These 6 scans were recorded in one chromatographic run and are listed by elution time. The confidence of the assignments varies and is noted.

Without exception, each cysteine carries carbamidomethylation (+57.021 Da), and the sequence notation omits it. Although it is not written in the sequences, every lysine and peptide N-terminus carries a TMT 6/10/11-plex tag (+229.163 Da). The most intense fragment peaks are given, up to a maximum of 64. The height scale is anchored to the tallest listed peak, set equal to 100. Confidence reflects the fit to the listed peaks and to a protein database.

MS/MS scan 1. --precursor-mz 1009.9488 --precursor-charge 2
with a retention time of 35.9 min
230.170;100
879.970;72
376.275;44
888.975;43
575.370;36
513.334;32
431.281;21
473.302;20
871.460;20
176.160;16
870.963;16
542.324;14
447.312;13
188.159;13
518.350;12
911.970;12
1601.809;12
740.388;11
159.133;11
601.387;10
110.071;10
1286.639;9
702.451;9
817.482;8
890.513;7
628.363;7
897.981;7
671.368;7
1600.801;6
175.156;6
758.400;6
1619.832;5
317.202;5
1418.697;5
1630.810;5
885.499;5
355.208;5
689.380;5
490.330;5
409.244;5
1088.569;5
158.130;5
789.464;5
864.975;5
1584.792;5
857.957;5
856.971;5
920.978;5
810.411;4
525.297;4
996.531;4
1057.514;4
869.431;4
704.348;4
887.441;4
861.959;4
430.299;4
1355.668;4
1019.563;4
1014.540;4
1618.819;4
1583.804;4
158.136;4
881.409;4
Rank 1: SRSES[+79.9663]ETS[+79.9663]TM[+15.9949]AAK [doubtful, 25%]; SRSES[+79.9663]ETST[+79.9663]M[+15.9949]AAK [doubtful, 20%]; SRSES[+79.9663]ET[+79.9663]STM[+15.9949]AAK [doubtful, 15%]; SRSESET[+79.9663]S[+79.9663]TM[+15.9949]AAK [doubtful, 10%]
Localization is not certain.
Matched peaks (first sequence): 230.170 cleaved tag; 376.275 y1; 473.302 b2; 542.324 b3-H2O; 447.312 y2; 518.350 y3; 601.387 y4-CH4SO; 671.368 b4-H2O; 758.400 b5-H3PO4; 317.202 b1; 689.380 b4; 869.431 y6-CH4SO; 887.441 b6-H3PO4

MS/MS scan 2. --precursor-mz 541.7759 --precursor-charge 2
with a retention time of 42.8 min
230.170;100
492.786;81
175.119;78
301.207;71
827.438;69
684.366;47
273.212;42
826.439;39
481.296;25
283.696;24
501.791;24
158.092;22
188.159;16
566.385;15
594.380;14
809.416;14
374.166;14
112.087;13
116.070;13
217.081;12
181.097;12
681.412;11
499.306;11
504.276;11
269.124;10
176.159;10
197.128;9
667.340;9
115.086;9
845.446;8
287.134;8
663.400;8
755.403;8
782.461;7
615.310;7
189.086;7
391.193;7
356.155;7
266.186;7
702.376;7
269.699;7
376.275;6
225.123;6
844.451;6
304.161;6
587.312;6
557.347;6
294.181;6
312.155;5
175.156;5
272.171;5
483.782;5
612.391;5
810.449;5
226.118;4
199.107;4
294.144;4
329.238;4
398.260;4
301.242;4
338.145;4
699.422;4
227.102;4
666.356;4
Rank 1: APT[+79.9663]ISER [confident, 99%]
Species: Homo sapiens
Matched peaks: 230.170 cleaved tag; 492.786 p-H3PO4(2+); 175.119 y1; 301.207 b1; 684.366 y6-H3PO4; 273.212 a1; 481.296 b3-H3PO4; 158.092 y1-NH3; 594.380 b4-H3PO4; 374.166 y3-NH3; 112.087 imm R-NH3; 217.081 int(SE); 681.412 b5-H3PO4; 504.276 y4; 287.134 y2-NH3; 189.086 int(SE-CO); 391.193 y3; 304.161 y2; 587.312 y5-H3PO4; 810.449 b6-H3PO4; 398.260 b2

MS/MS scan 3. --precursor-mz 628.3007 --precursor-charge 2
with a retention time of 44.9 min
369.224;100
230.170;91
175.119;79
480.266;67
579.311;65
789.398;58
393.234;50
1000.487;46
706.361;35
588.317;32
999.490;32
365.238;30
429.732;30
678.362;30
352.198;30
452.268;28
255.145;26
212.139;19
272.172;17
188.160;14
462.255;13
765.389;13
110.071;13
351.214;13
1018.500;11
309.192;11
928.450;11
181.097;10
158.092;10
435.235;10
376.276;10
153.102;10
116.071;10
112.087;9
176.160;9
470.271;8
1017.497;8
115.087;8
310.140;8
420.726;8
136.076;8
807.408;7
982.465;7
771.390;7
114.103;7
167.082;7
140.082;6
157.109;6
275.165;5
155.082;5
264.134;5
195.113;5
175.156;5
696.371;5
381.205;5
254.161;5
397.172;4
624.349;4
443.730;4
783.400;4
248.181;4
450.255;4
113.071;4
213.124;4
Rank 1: YSPET[+79.9663]PPR [confident, 99%]
Matched peaks: 369.224 y3; 230.170 cleaved tag; 175.119 y1; 480.266 b2; 579.311 p-H3PO4(2+); 789.398 b5-H3PO4; 393.234 b1; 706.361 b4; 365.238 a1; 678.362 y6-H3PO4; 352.198 y3-NH3; 452.268 a2; 255.145 y2-NH3; 272.172 y2; 462.255 b2-H2O; 765.389 y7-H3PO4; 351.214 y3-H2O; 158.092 y1-NH3; 112.087 imm R-NH3; 136.076 imm Y; 157.109 y1-H2O; 195.113 int(PP); 254.161 y2-H2O

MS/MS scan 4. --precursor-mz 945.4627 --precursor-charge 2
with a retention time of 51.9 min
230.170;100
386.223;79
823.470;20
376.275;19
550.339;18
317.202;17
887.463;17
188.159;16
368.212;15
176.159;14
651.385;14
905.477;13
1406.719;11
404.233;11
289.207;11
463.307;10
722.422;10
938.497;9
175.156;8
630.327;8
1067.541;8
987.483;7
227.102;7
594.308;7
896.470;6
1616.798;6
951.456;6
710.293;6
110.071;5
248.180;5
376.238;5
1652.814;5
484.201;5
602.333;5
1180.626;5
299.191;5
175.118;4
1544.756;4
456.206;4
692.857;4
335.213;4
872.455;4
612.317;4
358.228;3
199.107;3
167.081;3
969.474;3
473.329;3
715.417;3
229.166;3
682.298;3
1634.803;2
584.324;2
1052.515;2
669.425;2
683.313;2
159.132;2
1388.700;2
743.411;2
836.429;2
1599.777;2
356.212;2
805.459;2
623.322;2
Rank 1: SS[+79.9663]PELEDTATSSK [confident, 98%]
Species: Homo sapiens
Matched peaks: 230.170 cleaved tag; 386.223 b2-H3PO4; 823.470 y6; 376.275 y1; 550.339 y3; 317.202 b1; 651.385 y4; 1406.719 y11; 289.207 a1; 463.307 y2; 722.422 y5; 938.497 y7; 1067.541 y8; 227.102 int(PE); 896.470 p-H3PO4(2+); 710.293 b4; 484.201 b2; 1180.626 y9; 456.206 a2; 612.317 b4-H3PO4; 199.107 int(PE-CO); 969.474 b7-H3PO4; 682.298 a4; 1388.700 y11-H2O; 805.459 y6-H2O

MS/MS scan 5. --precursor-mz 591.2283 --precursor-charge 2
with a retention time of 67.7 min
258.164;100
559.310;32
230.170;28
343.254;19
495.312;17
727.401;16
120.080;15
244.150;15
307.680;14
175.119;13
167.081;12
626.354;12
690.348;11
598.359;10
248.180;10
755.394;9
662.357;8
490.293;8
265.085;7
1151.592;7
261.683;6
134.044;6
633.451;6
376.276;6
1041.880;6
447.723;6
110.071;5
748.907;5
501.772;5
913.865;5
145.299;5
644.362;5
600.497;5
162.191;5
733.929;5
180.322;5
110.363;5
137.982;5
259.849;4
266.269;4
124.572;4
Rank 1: LM[+15.9949]S[+79.9663]MEMD [confident, 99%]
Species: Homo sapiens
Matched peaks: 559.310 b3-H3PO4; 230.170 cleaved tag; 343.254 b1; 690.348 b4-H3PO4; 490.293 b2; 265.085 y2; 134.044 y1

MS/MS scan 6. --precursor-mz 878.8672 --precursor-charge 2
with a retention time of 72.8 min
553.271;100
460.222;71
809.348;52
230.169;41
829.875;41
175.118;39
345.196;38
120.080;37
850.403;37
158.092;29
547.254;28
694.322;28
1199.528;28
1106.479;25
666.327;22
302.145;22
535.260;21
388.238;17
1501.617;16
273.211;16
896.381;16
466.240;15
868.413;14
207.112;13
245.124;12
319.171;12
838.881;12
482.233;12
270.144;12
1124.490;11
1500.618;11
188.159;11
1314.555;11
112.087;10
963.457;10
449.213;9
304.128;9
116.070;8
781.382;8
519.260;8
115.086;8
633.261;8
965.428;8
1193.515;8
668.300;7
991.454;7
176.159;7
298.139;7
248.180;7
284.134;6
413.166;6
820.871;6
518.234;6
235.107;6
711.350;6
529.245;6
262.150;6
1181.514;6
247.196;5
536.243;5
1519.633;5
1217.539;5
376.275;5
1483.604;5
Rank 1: DDSFDS[+79.9663]LDSFGSR [confident, 98%]
Species: Homo sapiens
Matched peaks: 553.271 y5; 460.222 b2; 809.348 b5; 230.169 cleaved tag; 829.875 p-H3PO4(2+); 175.118 y1; 345.196 b1; 120.080 imm F; 850.403 y8-H3PO4; 158.092 y1-NH3; 547.254 b3; 694.322 b4; 1199.528 y11-H3PO4; 1106.479 b8-H3PO4; 666.327 a4; 302.145 y3-NH3; 535.260 y5-H2O; 466.240 y4; 207.112 int(SF-CO); 245.124 y2-NH3; 319.171 y3; 1314.555 y12-H3PO4; 112.087 imm R-NH3; 449.213 y4-NH3; 781.382 y7; 519.260 a3; 965.428 y9-H3PO4; 1193.515 b9-H3PO4; 668.300 y6; 991.454 b7-H3PO4; 235.107 int(SF); 529.245 b3-H2O; 262.150 y2; 536.243 y5-NH3

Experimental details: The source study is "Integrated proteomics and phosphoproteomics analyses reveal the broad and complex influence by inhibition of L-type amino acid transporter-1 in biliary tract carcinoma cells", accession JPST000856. Source species: Homo sapiens. Conditions of this sample: strain: KKU-100; material: biliary tract cancer cells; extract: IMAC phosphopeptide enrichment. The peptides come from proteins digested with trypsin. MS instrument: Q Exactive.